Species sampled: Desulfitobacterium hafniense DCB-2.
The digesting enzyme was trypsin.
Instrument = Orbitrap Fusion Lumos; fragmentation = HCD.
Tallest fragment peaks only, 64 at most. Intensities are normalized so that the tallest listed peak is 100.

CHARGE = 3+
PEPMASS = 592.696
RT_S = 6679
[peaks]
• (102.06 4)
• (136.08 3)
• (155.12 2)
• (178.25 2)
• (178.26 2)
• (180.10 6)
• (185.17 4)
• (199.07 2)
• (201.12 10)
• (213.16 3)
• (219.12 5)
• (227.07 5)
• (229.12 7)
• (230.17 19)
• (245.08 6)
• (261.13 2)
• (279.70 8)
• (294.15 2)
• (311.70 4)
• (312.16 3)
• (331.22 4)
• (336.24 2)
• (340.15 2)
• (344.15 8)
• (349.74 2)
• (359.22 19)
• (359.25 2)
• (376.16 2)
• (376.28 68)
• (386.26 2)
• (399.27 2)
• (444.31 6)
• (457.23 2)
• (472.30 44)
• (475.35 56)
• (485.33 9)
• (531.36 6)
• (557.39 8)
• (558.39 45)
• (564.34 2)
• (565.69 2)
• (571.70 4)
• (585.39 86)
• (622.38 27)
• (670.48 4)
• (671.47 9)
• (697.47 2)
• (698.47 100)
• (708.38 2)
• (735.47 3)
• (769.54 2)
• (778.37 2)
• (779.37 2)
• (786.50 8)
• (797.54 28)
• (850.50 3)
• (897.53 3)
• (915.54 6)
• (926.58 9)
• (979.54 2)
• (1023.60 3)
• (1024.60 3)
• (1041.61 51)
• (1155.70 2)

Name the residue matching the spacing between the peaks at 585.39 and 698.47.
The difference is 113.08, which corresponds to leucine or isoleucine (L/I), residue mass 113.08.

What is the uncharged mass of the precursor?
The expression (m/z − 1.00728) × 3 evaluates to 1775.066 Da.

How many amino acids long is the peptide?
The peptide is 11 residues long.

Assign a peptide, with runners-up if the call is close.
{"[+229.1629]-ELILVEDIM[+15.9949]VK[+229.1629]": "confident, 99%"}

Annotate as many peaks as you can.
376.28 y1 | 475.35 y2 | 622.38 y3 | 311.70 y3(2+) | 735.47 y4 | 850.50 y5 | 979.54 y6 | 359.22 b1 | 472.30 b2 | 585.39 b3 | 698.47 b4 | 797.54 b5 | 926.58 b6 | 1041.61 b7 | 359.25 y1-17 | 558.39 y3-64 | 279.70 y3-64(2+) | 671.47 y4-64 | 786.50 y5-64 | 915.54 y6-64 | 1023.60 b7-18 | 331.22 a1 | 444.31 a2 | 557.39 a3 | 670.48 a4 | 769.54 a5 | 185.17 internal LV-28 | 201.12 internal VE-28 | 213.16 internal LV | 227.07 internal ED-18 | 229.12 internal VE | 245.08 internal ED | 261.13 internal IM[+15.9949] | 344.15 internal VED | 376.16 internal DIM[+15.9949] | 457.23 internal LVED | 102.06 imm(E) | 230.17 tag ion | 1024.60 b7-18 iso1

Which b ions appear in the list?
b1, b2, b3, b4, b5, b6 and b7.

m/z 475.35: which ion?
Peak m/z 475.35 -> y2: the last 2 residues (VK), charge 1+.

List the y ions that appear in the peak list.
y1, y2, y3, y4, y5 and y6.

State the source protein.
Putative signal transduction protein with CBS and DRTGG domains (Dhaf_2409, B8FTK3), residues 188 to 198.